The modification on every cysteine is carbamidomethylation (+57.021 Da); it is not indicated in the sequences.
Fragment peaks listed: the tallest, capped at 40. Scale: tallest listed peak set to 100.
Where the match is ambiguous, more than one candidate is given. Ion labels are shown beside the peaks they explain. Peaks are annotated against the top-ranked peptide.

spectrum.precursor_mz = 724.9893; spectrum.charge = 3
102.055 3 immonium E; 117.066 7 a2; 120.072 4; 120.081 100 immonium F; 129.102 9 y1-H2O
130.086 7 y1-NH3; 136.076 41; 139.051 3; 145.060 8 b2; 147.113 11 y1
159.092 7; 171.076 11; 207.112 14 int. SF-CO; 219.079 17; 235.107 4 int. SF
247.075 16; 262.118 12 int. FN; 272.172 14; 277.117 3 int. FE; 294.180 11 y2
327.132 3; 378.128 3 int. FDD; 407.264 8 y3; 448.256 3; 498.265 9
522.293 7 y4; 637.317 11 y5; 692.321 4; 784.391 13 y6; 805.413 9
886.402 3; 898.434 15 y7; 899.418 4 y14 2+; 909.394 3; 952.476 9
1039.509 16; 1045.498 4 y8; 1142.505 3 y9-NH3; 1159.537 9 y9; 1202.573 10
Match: GSGSSFEQSFNFNFDDLFK
Posterior probability: 99%
Next best: nothing close
Formula: C99H133N23O33
Precursor error: +1.1 ppm
Share of listed intensity explained: 60%
Bonds covered: 11 of 18
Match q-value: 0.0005
Observed mass: 2171.946 Da

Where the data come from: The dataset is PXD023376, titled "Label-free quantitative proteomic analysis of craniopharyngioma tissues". Organism(s): Homo sapiens. Enzyme: trypsin. Instrument: Q Exactive Plus (fragmentation by HCD).